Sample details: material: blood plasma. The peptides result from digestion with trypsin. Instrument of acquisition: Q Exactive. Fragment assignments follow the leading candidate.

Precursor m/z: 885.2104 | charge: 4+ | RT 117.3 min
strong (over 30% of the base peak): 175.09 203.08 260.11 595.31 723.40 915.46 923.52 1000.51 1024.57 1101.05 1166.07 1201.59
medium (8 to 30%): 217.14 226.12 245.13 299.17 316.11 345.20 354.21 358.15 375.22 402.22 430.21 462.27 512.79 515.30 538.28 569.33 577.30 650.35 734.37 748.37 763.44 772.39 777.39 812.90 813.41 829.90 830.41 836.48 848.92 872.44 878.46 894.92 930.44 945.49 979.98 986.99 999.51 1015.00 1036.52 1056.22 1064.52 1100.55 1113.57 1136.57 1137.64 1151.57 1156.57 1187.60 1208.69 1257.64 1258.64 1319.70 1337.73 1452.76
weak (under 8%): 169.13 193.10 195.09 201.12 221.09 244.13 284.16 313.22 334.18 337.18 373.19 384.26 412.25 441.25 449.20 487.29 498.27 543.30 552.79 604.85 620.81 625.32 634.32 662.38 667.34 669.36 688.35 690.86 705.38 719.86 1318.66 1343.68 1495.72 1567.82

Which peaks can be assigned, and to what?
a2 (175.09) | internal YG-CO (193.10) | internal GH (195.09) | internal SI (201.12) | b2 (203.08) | internal YG (221.09) | y2-H2O (244.13) | b3 (260.11) | internal AGLG (299.17) | internal DEA (316.11) | internal GLY (334.18) | a4 (345.20) | internal YGH (358.15) | b4 (373.19) | y3 (375.22) | a5 (402.22) | b5 (430.21) | internal GYLD (449.20) | y8(2+) (462.27) | y9(2+) (512.79) | a6 (515.30) | y4 (538.28) | b6 (543.30) | y10(2+) (569.33) | y5-H2O (577.30) | y5 (595.31) | y11(2+) (604.85) | y12(2+) (669.36) | b7-H2O (688.35) | y6-H2O (705.38) | y6 (723.40) | b20(3+) (734.37) | b21(3+) (777.39) | y7 (836.48) | b24(3+) (872.44) | y8 (923.52) | b18(2+) (986.99) | y9 (1024.57) | b20(2+) (1101.05) | y10 (1137.64) | b21-H2O(2+) (1156.57) | y11 (1208.69) | b23(2+) (1257.64) | b12 (1318.66) | y23(2+) (1319.70) | y12 (1337.73) | y13 (1452.76)

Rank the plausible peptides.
{"MAGLGLYGHYVRPHVGTYLDEAITSIKGYLDK": "99%"}

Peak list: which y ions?
y3, y4, y5, y6, y7, y8, y9, y10, y11, y12, y13 and y23.

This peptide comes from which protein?
Apolipoprotein A-II (LOC106605687, A0A1S3RYP1), residues 148 to 179.

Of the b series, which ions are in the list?
b2, b3, b4, b5, b6, b12, b18, b20, b21, b23 and b24.

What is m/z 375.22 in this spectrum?
m/z 375.22 = y3; the last 3 residues (LDK), charge 1+.